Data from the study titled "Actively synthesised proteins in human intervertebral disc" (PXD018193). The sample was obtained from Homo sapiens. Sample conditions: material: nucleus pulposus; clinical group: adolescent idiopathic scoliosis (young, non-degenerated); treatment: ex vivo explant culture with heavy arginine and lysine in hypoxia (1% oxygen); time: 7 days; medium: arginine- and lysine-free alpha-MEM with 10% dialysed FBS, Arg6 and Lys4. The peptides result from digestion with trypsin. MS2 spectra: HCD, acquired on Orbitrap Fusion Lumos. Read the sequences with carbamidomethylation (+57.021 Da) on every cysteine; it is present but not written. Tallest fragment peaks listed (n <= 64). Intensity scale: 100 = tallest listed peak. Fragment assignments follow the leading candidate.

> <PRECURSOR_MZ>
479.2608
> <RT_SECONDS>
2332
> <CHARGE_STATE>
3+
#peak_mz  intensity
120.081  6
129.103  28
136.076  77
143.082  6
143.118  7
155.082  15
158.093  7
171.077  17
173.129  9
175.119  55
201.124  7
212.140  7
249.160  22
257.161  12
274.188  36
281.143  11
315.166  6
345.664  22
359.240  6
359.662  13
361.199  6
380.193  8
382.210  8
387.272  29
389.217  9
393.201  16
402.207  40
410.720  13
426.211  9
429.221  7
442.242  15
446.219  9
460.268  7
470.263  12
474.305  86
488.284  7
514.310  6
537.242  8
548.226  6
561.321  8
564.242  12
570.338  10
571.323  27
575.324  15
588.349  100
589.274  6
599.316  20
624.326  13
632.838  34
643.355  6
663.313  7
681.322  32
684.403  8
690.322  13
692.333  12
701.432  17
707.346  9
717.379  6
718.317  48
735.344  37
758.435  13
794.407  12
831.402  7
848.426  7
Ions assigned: 175.119: y1 +R, 274.188: y2 +V, 387.272: y3 +L, 474.305: y4 +S, 588.349: y5 +N, 701.432: y6 +I, 575.324: y9++ +RYE, 632.838: y10++ +D, 735.344: b5, 848.426: b6 +I, 158.093: y1-NH3, 257.161: y2-NH3, 570.338: y5-H2O, 571.323: y5-NH3, 684.403: y6-NH3, 624.326: y10-NH3++, 426.211: b3-NH3, 589.274: b4-NH3, 718.317: b5-NH3, 359.662: b5-NH3++, 831.402: b6-NH3, 707.346: a5, 173.129: internal-SL-CO, 201.124: internal-SL, 315.166: internal-INS, 564.242: internal-DRYE, 136.076: Y immonium
Plausible peptides:
1. [+43.0058]-KDRYEINSLVR (0.85)
2. K[+43.0058]DRYEINSLVR (0.05)
The site of the modification is ambiguous.
Mods: carbamylation on the N-terminus; Calculated monoisotopic mass: 1434.7579 Da; Precursor mass error: +1.8 ppm; Explained intensity: 61%; Cleavages seen: 8 of 10; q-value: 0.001; Neutral mass: 1434.761 Da